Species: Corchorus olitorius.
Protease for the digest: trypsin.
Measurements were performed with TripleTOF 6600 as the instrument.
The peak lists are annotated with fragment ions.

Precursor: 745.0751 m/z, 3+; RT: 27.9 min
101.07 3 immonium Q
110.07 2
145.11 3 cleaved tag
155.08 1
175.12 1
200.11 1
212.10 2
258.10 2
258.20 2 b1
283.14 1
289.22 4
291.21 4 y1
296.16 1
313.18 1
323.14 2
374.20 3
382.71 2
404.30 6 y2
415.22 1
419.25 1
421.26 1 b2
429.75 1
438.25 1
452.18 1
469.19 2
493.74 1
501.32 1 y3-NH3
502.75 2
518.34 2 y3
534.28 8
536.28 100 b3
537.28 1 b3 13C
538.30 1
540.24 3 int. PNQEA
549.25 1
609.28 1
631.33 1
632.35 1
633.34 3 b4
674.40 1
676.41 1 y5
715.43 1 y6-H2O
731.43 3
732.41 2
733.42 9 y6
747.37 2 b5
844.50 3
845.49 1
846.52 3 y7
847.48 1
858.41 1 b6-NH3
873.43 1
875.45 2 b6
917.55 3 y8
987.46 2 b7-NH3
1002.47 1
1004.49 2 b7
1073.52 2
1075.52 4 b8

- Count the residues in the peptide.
  It contains 18 residues.

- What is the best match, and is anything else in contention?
  [+144.1021]-LYDPNQEALQALGGTNIK[+144.1021]
Confidence: 99%